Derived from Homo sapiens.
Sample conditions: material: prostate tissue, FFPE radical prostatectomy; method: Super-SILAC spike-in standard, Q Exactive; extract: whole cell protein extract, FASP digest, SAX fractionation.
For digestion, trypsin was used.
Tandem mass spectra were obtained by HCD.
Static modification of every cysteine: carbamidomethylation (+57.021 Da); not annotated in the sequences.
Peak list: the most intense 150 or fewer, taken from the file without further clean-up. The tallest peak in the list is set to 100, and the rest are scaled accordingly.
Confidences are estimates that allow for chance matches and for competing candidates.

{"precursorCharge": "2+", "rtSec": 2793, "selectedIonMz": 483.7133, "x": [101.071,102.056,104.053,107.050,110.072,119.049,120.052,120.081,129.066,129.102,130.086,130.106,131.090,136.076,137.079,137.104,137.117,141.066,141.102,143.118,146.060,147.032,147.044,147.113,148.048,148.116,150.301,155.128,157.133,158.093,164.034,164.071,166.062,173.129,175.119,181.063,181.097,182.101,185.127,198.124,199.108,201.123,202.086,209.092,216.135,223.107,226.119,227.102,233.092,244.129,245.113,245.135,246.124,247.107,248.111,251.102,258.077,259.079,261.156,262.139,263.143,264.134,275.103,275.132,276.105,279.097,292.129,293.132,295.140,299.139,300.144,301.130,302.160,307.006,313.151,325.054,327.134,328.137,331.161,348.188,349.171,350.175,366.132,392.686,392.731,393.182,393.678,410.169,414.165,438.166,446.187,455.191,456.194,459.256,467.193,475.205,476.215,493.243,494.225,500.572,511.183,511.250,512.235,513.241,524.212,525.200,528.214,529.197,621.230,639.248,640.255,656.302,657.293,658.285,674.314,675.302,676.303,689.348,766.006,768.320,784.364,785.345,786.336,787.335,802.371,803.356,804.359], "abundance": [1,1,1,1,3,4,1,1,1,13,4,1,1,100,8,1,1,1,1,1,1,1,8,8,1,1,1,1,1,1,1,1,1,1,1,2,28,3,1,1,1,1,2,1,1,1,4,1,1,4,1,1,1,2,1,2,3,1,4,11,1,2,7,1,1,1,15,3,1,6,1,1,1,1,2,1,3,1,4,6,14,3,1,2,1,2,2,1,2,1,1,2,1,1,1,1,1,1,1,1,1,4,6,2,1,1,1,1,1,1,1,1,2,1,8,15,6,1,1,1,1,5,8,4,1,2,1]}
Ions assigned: y1+ +K 147.11, y2+ +N(+0.98) 262.14, y3+ +S 349.17, y4+ +Y 512.24, y5+ +Y 675.30, y6+ +Q 803.36, b2+ +YQ 292.13, b3+ +Y 455.19, y1-H2O+ 129.10, y1-NH3+ 130.09, y2-H2O+ 244.13, y2-NH3+ 245.11, y3-H2O+ 331.16, y4-H2O+ 494.23, y5-H2O+ 657.29, y6-H2O+ 785.35, y6-NH3+ 786.34, b2-NH3+ 275.10, b3-NH3+ 438.17, a2+ 264.13, precursor-NH3++ 475.21, int. YS-CO 223.11, int. YS-H2O 233.09, int. YS 251.10, int. YY-CO 299.14, int. YY 327.13, int. YSN(+0.98) 366.13, int. YYS 414.17, int. YYSN(+0.98) 529.20, Q immonium 101.07, Y immonium 136.08, y1-H2O+ M+1 130.11, y1-NH3+ M+1 131.09, Y immonium M+1 137.08, y1+ M+1 148.12, y2-H2O+ M+1 245.14, y2+ M+1 263.14, b2-NH3+ M+1 276.11, b2+ M+1 293.13, int. YY-CO M+1 300.14, int. YY M+1 328.14, y3+ M+1 350.18, b3+ M+1 456.19, y4+ M+1 513.24, y5+ M+1 676.30, y6-NH3+ M+1 787.34, y6+ M+1 804.36
Top candidate: YQYYSN(+0.98)K 99%
Elemental formula: C45H59N9O15 | Calculated mass: 965.4131 Da | Matched intensity: 71% | Backbone bonds with an ion: 6 of 6 | Protein match: Phospholipase A2, membrane associated (PLA2G2A, P14555) | Stretches of unproven order: none